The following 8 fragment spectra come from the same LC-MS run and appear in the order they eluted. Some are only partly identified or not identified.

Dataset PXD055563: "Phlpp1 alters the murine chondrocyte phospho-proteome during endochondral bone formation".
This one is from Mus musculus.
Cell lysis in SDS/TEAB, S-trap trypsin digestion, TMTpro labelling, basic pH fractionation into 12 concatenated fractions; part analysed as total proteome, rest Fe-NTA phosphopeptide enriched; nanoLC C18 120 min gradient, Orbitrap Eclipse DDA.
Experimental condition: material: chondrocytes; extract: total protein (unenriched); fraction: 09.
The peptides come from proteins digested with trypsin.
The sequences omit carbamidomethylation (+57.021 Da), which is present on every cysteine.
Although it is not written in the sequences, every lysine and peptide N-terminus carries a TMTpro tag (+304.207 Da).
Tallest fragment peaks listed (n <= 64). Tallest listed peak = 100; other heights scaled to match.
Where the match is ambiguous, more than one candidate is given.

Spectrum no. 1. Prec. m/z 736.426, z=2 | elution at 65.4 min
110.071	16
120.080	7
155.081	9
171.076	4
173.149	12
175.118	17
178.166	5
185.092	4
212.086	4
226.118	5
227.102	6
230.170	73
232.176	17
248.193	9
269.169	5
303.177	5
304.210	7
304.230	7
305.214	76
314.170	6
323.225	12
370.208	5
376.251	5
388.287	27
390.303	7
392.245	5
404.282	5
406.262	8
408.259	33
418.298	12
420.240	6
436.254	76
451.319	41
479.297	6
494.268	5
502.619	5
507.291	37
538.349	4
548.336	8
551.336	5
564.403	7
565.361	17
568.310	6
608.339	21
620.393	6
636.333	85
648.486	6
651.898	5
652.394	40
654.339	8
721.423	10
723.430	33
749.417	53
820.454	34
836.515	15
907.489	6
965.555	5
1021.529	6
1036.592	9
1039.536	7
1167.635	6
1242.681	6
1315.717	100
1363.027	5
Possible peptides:
1. MAELASNK (confidence 0.99)
Explained intensity: 56%; Protein's organism: Mus musculus
Peaks accounted for:
* 305.214 = intact tag
* 314.170 = int(AEL)
* 408.259 = a1+
* 436.254 = b1+
* 451.319 = y1+
* 479.297 = a2+
* 507.291 = b2+
* 548.336 = y2-NH3+
* 565.361 = y2+
* 608.339 = a3+
* 636.333 = b3+
* 652.394 = y3+
* 721.423 = a4+
* 723.430 = y4+
* 749.417 = b4+
* 820.454 = b5+
* 836.515 = y5+
* 907.489 = b6+
* 965.555 = y6+
* 1021.529 = b7+
* 1036.592 = y7+

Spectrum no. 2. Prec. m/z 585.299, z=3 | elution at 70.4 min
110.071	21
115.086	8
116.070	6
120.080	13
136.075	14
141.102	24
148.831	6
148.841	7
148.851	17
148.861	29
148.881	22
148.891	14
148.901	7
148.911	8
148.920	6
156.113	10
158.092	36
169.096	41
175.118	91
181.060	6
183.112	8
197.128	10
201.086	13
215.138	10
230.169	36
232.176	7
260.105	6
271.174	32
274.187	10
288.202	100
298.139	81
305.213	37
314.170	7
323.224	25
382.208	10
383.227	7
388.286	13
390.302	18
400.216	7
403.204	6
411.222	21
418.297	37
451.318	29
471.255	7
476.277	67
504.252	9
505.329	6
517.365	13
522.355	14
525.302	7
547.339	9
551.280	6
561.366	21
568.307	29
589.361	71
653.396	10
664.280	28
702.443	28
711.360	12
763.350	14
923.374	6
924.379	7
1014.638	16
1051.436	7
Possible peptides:
1. GNLLQCVCTGNGR isolated at M+1 (confidence 0.99)
Explained intensity: 33%; Protein's organism: Mus musculus
Peaks accounted for:
* 158.092 = y1-NH3+
* 175.118 = y1+
* 305.213 = intact tag
* 403.204 = y4+
* 476.277 = b2+
* 504.252 = y5+
* 561.366 = a3+
* 589.361 = b3+
* 664.280 = y6+
* 702.443 = b4+
* 763.350 = y7+
* 923.374 = y8+
* 924.379 = y8+ iso1
* 1051.436 = y9+

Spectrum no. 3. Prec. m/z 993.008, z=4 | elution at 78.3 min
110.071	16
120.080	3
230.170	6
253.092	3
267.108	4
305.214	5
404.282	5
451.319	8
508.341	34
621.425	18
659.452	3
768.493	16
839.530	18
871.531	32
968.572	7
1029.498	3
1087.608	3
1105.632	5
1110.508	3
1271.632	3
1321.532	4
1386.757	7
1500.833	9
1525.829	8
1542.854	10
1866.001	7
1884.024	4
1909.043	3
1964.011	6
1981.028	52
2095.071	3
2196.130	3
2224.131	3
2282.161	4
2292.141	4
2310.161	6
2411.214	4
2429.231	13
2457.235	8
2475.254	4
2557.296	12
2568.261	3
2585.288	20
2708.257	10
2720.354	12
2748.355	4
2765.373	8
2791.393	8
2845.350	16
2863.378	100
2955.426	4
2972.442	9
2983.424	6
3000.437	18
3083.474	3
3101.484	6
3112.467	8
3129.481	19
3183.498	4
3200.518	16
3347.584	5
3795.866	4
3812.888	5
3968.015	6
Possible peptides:
1. VVRPDSELGERPPEDNQSFQYDHEAFLGK isolated at M+1 (confidence 0.99)
Explained intensity: 86%; Protein's organism: Mus musculus
Peaks accounted for:
* 110.071 = imm(H)
* 120.080 = imm(F)
* 253.092 = int(DH)
* 267.108 = int(HE)
* 305.214 = intact tag
* 404.282 = b1+
* 451.319 = y1+
* 508.341 = y2+
* 621.425 = y3+
* 659.452 = b3+
* 768.493 = y4+
* 839.530 = y5+
* 871.531 = b5+
* 968.572 = y6+
* 1087.608 = b7+
* 1105.632 = y7+
* 1386.757 = b10+
* 1525.829 = b11-NH3+
* 1542.854 = b11+
* 1866.001 = b14+
* 1964.011 = b15-NH3+
* 1981.028 = b15+
* 2095.071 = b16+
* 2282.161 = a18+
* 2292.141 = b18-H2O+
* 2310.161 = b18+
* 2429.231 = a19+
* 2457.235 = b19+
* 2557.296 = a20+
* 2568.261 = b20-NH3+
* 2585.288 = b20+
* 2720.354 = a21+
* 2748.355 = b21+
* 2845.350 = b22-H2O+
* 2863.378 = b22+
* 2972.442 = a23+
* 2983.424 = b23-NH3+
* 3000.437 = b23+
* 3101.484 = a24+
* 3112.467 = b24-NH3+
* 3129.481 = b24+
* 3183.498 = b25-NH3+
* 3200.518 = b25+
* 3347.584 = b26+
* 3968.015 = precursor+

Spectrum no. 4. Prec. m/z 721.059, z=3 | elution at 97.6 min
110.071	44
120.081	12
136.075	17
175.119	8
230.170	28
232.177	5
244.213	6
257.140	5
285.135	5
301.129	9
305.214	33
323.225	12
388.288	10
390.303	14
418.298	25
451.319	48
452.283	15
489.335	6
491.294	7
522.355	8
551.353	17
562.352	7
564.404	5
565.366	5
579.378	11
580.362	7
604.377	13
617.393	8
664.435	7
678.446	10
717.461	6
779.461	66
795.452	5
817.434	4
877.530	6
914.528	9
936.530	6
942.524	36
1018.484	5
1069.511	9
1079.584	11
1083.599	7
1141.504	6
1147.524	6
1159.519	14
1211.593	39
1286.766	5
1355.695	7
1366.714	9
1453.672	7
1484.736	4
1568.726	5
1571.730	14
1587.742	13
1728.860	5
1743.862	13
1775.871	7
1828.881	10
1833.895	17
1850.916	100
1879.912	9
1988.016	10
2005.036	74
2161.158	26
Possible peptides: no peptide assigned

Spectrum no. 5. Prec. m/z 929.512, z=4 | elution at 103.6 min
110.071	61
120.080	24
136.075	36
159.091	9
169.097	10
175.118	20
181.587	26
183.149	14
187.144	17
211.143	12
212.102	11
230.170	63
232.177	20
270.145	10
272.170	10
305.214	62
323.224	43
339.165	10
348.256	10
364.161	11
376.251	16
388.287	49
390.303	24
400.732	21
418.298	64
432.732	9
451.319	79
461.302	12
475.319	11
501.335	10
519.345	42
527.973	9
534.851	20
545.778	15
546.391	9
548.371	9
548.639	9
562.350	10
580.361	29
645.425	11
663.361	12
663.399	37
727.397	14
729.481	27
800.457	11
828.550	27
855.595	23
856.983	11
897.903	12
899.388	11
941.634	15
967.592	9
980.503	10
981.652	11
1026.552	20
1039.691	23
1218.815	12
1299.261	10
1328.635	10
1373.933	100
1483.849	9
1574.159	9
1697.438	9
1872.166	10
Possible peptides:
1. LTPLVLKPFGNSVSVYN[Deamidated]GEPEHM[Oxidation]EK (confidence 0.60)
2. LTPLVLKPFGN[Deamidated]SVSVYNGEPEHM[Oxidation]EK (confidence 0.25)
Protein's organism: Mus musculus
Peaks accounted for (first sequence):
* 110.071 = imm(H)
* 120.080 = imm(F)
* 136.075 = imm(Y)
* 183.149 = int(PL-CO)
* 211.143 = int(PL)
* 305.214 = intact tag
* 364.161 = int(PEH)
* 390.303 = a1+
* 400.732 = y4-CH4SO++
* 418.298 = b1+
* 432.732 = y4++
* 451.319 = y1+
* 501.335 = b2-H2O+
* 519.345 = b2+
* 545.778 = y6++
* 546.391 = int(LK)
* 562.350 = y2-H2O+
* 580.361 = y2+
* 663.399 = y3-CH4SO+
* 727.397 = y3+
* 729.481 = b4+
* 800.457 = y4-CH4SO+
* 828.550 = b5+
* 855.595 = int(PLVLK)
* 941.634 = b6+
* 1026.552 = y6-CH4SO+
* 1373.933 = b7+

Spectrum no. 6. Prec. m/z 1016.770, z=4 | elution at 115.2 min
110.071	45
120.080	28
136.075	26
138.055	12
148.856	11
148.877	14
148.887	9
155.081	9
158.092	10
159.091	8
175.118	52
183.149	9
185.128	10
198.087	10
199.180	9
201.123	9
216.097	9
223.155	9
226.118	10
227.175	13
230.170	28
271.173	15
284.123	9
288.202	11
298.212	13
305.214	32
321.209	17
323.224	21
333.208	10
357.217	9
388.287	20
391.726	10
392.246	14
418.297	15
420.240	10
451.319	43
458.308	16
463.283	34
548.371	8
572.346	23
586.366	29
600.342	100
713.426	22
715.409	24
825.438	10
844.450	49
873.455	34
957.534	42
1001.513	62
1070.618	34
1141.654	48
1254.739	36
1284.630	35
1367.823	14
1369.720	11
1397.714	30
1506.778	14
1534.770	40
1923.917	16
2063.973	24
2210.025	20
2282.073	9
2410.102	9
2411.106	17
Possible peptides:
1. SAHLCQPEGIHICDGTEAENTAILALLEEQGLIR isolated at M+1 (confidence 0.98)
Explained intensity: 74%; Protein's organism: Mus musculus
Peaks accounted for:
* 110.071 = imm(H)
* 158.092 = y1-NH3+
* 175.118 = y1+
* 185.128 = int(AI)
* 198.087 = int(NT-H2O)
* 199.180 = int(IL-CO)
* 216.097 = int(NT)
* 226.118 = int(QP)
* 227.175 = int(IL)
* 271.173 = y2-NH3+
* 284.123 = int(PEG)
* 288.202 = y2+
* 298.212 = int(AIL)
* 305.214 = intact tag
* 357.217 = b4++
* 392.246 = b1+
* 458.308 = y4+
* 463.283 = b2+
* 572.346 = a3+
* 586.366 = y5+
* 600.342 = b3+
* 713.426 = b4+
* 715.409 = y6+
* 844.450 = y7+
* 873.455 = b5+
* 957.534 = y8+
* 1001.513 = b6+
* 1070.618 = y9+
* 1141.654 = y10+
* 1254.739 = y11+
* 1284.630 = b9+
* 1367.823 = y12+
* 1369.720 = a10+
* 1397.714 = b10+
* 1506.778 = a11+
* 1534.770 = b11+
* 2063.973 = b16-NH3+
* 2210.025 = b17+
* 2410.102 = b19+
* 2411.106 = b19+ iso1

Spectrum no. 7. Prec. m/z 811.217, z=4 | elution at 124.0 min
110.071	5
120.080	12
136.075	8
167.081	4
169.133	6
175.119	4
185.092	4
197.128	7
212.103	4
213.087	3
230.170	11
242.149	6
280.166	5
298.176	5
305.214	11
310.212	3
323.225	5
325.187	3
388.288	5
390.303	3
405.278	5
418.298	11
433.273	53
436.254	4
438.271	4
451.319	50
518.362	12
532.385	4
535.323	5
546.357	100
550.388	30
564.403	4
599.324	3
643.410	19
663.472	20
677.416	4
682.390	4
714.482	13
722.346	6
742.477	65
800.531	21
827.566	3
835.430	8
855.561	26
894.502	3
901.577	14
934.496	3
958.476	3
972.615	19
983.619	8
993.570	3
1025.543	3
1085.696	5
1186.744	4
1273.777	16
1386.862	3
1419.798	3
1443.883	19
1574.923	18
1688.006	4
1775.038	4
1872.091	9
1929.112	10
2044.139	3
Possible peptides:
1. QIPVLQTNN[Deamidated]GPSLMGLSTIATHLVK (confidence 0.80)
2. QIPVLQTN[Deamidated]NGPSLMGLSTIATHLVK (confidence 0.05)
Protein's organism: Mus musculus
Peaks accounted for (first sequence):
* 110.071 = imm(H)
* 167.081 = int(PS-H2O)
* 169.133 = int(PV-CO)
* 185.092 = int(PS)
* 197.128 = int(PV)
* 242.149 = int(LQ)
* 280.166 = int(PSL-H2O)
* 298.176 = int(PSL)
* 305.214 = intact tag
* 310.212 = int(IPV)
* 405.278 = a1+
* 433.273 = b1+
* 438.271 = int(PVLQ)
* 451.319 = y1+
* 518.362 = a2+
* 546.357 = b2+
* 550.388 = y2+
* 599.324 = int(PSLMGL)
* 643.410 = b3+
* 663.472 = y3+
* 714.482 = a4+
* 742.477 = b4+
* 800.531 = y4+
* 827.566 = a5+
* 855.561 = b5+
* 901.577 = y5+
* 972.615 = y6+
* 983.619 = b6+
* 1085.696 = y7+
* 1186.744 = y8+
* 1273.777 = y9+
* 1386.862 = y10+
* 1443.883 = y11+
* 1574.923 = y12+
* 1688.006 = y13+
* 1775.038 = y14+
* 1872.091 = y15+
* 1929.112 = y16+
* 2044.139 = y17+

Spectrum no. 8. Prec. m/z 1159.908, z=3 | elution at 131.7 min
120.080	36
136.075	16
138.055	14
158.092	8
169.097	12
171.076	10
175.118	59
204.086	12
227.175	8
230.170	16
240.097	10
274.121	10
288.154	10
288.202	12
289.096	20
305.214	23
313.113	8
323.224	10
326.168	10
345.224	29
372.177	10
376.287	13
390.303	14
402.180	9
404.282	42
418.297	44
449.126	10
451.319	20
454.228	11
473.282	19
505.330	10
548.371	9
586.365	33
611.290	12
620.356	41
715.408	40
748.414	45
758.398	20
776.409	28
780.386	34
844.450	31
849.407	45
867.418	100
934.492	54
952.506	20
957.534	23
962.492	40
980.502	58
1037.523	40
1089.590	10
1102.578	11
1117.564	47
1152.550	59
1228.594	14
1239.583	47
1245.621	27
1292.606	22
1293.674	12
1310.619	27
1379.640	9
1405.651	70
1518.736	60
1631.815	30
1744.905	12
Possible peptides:
1. LSDCSLGDSASTSFLLLCQCLEELQGIR isolated at M+1 (confidence 0.99)
Explained intensity: 75%; Protein's organism: Mus musculus
Peaks accounted for:
* 120.080 = imm(F)
* 158.092 = y1-NH3+
* 175.118 = y1+
* 227.175 = int(LL)
* 274.121 = int(LC)
* 288.202 = y2+
* 289.096 = int(CQ)
* 305.214 = intact tag
* 345.224 = y3+
* 372.177 = int(LEE)
* 390.303 = a1+
* 402.180 = int(LCQ)
* 418.297 = b1+
* 449.126 = int(CQC)
* 473.282 = y4+
* 505.330 = b2+
* 586.365 = y5+
* 620.356 = b3+
* 715.408 = y6+
* 780.386 = b4+
* 844.450 = y7+
* 849.407 = b5-H2O+
* 867.418 = b5+
* 952.506 = a6+
* 957.534 = y8+
* 962.492 = b6-H2O+
* 980.502 = b6+
* 1037.523 = b7+
* 1117.564 = y9+
* 1152.550 = b8+
* 1228.594 = y10-NH3+
* 1239.583 = b9+
* 1245.621 = y10+
* 1292.606 = b10-H2O+
* 1310.619 = b10+
* 1379.640 = b11-H2O+
* 1405.651 = y11+
* 1518.736 = y12+
* 1631.815 = y13+
* 1744.905 = y14+